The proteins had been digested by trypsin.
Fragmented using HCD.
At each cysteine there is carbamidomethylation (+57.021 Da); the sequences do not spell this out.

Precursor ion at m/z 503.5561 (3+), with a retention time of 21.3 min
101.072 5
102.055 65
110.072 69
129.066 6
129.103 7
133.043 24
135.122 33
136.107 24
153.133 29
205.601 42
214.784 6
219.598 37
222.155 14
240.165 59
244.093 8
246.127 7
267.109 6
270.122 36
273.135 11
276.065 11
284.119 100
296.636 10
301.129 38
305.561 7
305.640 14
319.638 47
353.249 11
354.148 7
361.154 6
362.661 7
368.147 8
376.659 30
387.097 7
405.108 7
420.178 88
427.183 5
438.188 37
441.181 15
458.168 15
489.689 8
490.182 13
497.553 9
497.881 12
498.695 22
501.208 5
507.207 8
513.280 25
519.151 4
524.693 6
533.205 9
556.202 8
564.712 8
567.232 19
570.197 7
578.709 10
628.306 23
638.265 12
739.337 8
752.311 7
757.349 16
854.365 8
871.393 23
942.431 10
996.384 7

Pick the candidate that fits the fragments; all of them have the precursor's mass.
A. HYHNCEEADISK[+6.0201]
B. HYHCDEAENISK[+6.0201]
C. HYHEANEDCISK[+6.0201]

The answer is C, HYHEANEDCISK[+6.0201]. A count of matched b and y ions gives 7 for A, 7 for B and 21 for C.

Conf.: firm
Marked peaks: [(284.119, "b4 2+"), (420.178, "b3-H2O"), (110.072, "immonium H"), (102.055, "immonium E"), (240.165, "y2"), (319.638, "b5 2+"), (301.129, "b2"), (219.598, "b3 2+"), (438.188, "b3"), (135.122, "y1-H2O"), (376.659, "b6 2+"), (153.133, "y1"), (513.280, "y4"), (133.043, "immonium C(cam)"), (136.107, "y1-NH3"), (628.306, "y5"), (871.393, "y7"), (498.695, "b8 2+"), (567.232, "b4"), (757.349, "y6"), (441.181, "b7 2+"), (222.155, "y2-H2O"), (490.182, "b8-NH3 2+"), (497.881, "precursor-NH3 3+"), (638.265, "b5"), (273.135, "a2"), (276.065, "internal DC"), (353.249, "y3"), (578.709, "b9 2+"), (942.431, "y8"), (497.553, "precursor-H2O 3+"), (739.337, "y6-H2O"), (854.365, "y7-NH3"), (244.093, "internal NE"), (368.147, "b6-NH3 2+"), (489.689, "b8-H2O 2+"), (387.097, "internal EDC-H2O"), (405.108, "internal EDC"), (996.384, "b8"), (570.197, "b9-NH3 2+"), (752.311, "b6"), (361.154, "internal CIS"), (267.109, "internal HE"), (501.208, "internal YHEA"), (519.151, "internal NEDC")]